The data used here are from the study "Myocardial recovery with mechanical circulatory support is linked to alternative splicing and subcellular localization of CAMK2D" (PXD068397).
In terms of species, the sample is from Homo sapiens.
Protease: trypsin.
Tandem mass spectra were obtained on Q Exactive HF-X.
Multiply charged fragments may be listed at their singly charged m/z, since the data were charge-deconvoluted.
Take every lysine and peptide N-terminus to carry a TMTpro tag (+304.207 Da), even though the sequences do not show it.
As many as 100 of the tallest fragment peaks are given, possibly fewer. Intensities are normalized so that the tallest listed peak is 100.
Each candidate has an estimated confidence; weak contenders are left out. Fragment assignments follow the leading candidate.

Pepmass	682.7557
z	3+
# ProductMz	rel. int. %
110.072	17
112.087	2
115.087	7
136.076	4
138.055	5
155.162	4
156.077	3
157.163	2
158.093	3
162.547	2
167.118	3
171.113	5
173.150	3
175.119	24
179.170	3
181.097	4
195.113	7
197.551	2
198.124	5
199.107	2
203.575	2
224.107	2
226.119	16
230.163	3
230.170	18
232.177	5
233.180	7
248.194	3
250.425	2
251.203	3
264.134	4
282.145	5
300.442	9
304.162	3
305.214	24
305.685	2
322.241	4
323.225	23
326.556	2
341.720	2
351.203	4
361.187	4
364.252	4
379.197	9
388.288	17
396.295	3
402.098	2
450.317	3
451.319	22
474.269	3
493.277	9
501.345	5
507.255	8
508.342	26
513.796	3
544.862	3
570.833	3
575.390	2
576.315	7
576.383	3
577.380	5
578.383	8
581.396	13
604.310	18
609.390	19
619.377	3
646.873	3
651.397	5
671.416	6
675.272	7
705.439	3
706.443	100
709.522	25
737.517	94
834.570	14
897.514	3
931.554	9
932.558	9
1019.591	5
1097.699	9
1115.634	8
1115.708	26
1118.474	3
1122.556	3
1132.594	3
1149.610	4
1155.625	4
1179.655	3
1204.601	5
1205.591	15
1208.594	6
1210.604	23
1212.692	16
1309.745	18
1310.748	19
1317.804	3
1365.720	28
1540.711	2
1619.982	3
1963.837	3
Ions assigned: 451.32: y1 | 508.34: y2 | 609.39: y3 | 706.44: y4 | 931.55: y6 | 1115.63: y8 | 1212.69: y9 | 1309.75: y10 | 737.52: b1 | 834.57: b2 | 1115.71: b5 | 1097.70: b5-H2O | 709.52: a1 | 167.12: int. PP-CO | 171.11: int. PT-CO | 181.10: int. PT-H2O | 195.11: int. PP | 198.12: int. PQ-CO | 199.11: int. PT | 226.12: int. PQ | 264.13: int. PPS-H2O | 282.15: int. PPS | 379.20: int. PPPS | 507.26: int. PPSPQ | 604.31: int. PPPSPQ | 305.21: intact tag | 932.56: y6 iso1 | 1310.75: y10 iso1
Putative peptide: KPPPSPQPTGK
Conf.: almost certain, 99%
Modified residues: only the fixed ones
Chemical formula: C75[13C]21H159N17[15N]6O24
Calculated mass: 2045.2455 Da
Mass error: -0.1 ppm
Share of listed intensity explained: 56%
Bonds covered: 8 of 10
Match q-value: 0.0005
Stretches of unproven order: P4-S5, P6-Q7